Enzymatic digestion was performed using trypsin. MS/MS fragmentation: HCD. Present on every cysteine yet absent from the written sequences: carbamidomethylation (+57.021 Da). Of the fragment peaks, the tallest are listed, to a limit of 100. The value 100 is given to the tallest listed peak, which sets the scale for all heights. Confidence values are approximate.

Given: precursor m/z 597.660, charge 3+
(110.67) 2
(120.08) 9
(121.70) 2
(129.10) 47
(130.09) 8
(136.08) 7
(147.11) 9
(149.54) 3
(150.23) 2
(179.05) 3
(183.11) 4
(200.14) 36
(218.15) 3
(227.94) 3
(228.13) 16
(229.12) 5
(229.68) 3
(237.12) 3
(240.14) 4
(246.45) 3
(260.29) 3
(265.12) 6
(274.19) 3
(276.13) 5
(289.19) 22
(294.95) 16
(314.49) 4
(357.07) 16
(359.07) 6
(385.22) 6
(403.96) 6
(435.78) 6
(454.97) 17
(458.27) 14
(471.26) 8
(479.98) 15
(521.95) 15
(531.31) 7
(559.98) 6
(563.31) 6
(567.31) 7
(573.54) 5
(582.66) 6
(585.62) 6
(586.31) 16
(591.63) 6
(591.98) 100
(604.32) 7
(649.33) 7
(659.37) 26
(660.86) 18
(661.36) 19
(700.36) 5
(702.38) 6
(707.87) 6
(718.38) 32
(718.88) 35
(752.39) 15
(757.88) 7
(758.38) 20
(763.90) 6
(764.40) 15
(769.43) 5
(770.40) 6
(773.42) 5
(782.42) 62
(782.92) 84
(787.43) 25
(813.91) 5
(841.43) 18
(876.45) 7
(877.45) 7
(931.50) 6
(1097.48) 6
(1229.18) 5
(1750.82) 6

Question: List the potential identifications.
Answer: NLKDIYEKQQLEAAK
Confidence: almost certain

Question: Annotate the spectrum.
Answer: y1-H2O (129.10), y1-NH3 (130.09), immonium Y (136.08), y1 (147.11), a2 (200.14), y2 (218.15), b2 (228.13), int. DI (229.12), y3 (289.19), y7-H2O^2 (385.22), y8^2 (458.27), b4 (471.26), y13^3 (521.95), y5 (531.31), b5-NH3 (567.31), prec-NH3^3 (591.98), y10^2 (604.32), y6 (659.37), y11^2 (660.86), y11^2+i (661.36), y12^2 (718.38), y12^2+i (718.88), y7-H2O (769.43), y7-NH3 (770.40), y13-H2O^2 (773.42), y13^2 (782.42), y13^2+i (782.92), y7 (787.43), b7 (876.45), b7+i (877.45)